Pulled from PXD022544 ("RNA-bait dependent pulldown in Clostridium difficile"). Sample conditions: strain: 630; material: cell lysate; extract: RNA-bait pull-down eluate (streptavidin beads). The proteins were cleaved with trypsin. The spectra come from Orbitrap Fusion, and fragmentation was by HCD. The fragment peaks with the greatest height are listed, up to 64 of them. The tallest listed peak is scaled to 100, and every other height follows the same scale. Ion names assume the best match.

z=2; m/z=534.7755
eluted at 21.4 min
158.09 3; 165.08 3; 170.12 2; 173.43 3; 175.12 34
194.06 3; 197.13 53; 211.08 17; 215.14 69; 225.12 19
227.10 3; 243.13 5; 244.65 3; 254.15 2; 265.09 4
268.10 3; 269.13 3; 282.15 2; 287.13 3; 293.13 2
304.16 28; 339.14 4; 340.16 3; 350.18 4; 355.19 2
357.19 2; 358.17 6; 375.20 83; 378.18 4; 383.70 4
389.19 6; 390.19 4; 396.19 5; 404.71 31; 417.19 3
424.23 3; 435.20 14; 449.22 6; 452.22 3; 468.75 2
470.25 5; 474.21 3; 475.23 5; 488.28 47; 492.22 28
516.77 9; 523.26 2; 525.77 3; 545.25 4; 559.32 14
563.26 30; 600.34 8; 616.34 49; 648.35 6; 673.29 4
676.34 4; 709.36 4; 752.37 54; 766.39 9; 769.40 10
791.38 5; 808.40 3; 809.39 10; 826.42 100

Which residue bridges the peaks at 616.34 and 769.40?
The residue mass of histidine (H) with oxidation is 153.05, which matches the gap of 153.06.

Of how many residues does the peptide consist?
10 residues.

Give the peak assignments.
158.09: y1-NH3 | 175.12: y1 | 211.08: int(GH(ox)) | 215.14: a2 | 225.12: b2-H2O | 243.13: b2 | 268.10: int(GH(ox)G) | 282.15: b3-H2O | 287.13: y2-NH3 | 304.16: y2 | 339.14: int(GH(ox)GA) | 357.19: y3-H2O | 358.17: y3-NH3 | 375.20: y3 | 404.71: y8-H2O++ | 435.20: b4-H2O | 470.25: y9++ | 488.28: y4 | 492.22: b5-H2O | 525.77: prec-H2O++ | 559.32: y5 | 563.26: b6-H2O | 616.34: y6 | 676.34: b7-H2O | 752.37: y7-NH3 | 769.40: y7 | 808.40: y8-H2O | 809.39: y8-NH3 | 826.42: y8

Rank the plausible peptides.
EIGH(ox)GALAER
Certainty: highly likely

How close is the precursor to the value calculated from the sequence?
With a calculated m/z of 534.7753, the error comes to +0.4 ppm.

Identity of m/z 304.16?
Peak at m/z 304.16, assigned y2: the last 2 residues (ER), charge 1+.

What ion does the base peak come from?
m/z 826.42 = y8; the last 8 residues (GHGALAER), charge 1+.